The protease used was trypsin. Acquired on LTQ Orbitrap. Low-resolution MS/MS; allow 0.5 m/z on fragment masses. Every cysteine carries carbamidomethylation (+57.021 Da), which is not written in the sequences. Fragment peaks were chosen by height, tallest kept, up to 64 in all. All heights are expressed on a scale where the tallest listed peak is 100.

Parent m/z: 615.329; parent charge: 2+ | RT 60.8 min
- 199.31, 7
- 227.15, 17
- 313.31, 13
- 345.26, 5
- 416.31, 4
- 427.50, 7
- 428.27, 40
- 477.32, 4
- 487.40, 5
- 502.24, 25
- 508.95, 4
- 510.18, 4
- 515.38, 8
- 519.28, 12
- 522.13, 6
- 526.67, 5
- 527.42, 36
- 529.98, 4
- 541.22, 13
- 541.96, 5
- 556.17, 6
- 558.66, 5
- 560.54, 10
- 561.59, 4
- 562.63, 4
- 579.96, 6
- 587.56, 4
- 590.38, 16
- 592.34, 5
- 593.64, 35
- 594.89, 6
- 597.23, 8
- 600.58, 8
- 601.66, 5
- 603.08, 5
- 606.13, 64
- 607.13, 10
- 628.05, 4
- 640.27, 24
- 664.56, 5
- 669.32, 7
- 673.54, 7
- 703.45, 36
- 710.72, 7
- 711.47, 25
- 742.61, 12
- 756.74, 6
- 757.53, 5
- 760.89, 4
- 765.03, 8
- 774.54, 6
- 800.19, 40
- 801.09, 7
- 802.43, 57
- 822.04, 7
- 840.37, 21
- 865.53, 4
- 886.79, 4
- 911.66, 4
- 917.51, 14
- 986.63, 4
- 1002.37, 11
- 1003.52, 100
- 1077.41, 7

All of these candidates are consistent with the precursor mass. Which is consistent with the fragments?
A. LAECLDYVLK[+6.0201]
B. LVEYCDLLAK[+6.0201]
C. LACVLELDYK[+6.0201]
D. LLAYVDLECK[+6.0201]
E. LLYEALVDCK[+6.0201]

Best fit: E
In terms of matched b and y ions, the counts are 5 for A, 3 for B, 4 for C, 8 for D and 16 for E.

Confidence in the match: confident
Marked peaks: 199.31 is a2; 227.15 is b2; 313.31 is y2; 428.27 is y3; 502.24 is y8²⁺ or b4-NH3; 519.28 is b4; 527.42 is y4; 590.38 is b5; 606.13 is precursor-H2O²⁺; 640.27 is y5; 703.45 is b6; 711.47 is y6; 774.54 is a7; 802.43 is b7; 840.37 is y7; 917.51 is b8; 1003.52 is y8; 1077.41 is b9